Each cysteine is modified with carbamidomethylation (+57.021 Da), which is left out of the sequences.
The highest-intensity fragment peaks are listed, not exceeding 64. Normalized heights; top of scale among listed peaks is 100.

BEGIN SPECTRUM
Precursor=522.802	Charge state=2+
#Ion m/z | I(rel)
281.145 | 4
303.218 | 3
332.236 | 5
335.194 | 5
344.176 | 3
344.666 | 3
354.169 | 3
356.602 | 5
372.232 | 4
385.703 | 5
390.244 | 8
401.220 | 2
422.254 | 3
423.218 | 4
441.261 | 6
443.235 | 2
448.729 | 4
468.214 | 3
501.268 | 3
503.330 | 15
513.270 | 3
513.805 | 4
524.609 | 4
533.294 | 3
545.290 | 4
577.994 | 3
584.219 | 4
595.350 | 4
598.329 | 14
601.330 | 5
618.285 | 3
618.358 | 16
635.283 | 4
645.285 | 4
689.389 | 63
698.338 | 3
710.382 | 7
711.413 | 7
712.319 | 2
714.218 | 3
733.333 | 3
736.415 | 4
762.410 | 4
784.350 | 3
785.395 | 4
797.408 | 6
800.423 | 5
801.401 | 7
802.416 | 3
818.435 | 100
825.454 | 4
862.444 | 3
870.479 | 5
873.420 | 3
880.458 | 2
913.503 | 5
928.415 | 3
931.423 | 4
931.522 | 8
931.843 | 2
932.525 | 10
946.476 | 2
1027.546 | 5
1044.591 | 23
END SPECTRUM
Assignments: 303.218 = y2 +KR | 390.244 = y3 +S | 503.330 = y4 +I | 618.358 = y5 +D | 689.389 = y6 +A | 818.435 = y7 +E | 931.522 = y8 +I | 870.479 = b8 | 372.232 = y3-H2O | 601.330 = y5-NH3 | 800.423 = y7-H2O | 801.401 = y7-NH3 | 913.503 = y8-H2O | 513.805 = precursor-H2O²⁺
Shortlist:
#1 LIEADISKR (prob. 99%)
Modified residues: none; Formula: C45H81N13O15; Matched intensity: 52%; Species: Mus musculus; Precursor neutral mass: 1043.589 Da

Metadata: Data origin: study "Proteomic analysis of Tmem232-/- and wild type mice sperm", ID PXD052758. The sample was taken from Mus musculus. Sample details: material: sperm from caudal epididymis; time: 8 weeks old; multiplexed genotypes: Tmem232 knockout and wild type. Proteolysis was carried out with trypsin. What were the spectra measured on? timsTOF Pro. These are deconvoluted peaks, so an ion of higher charge, the precursor included, can appear at its 1+ m/z.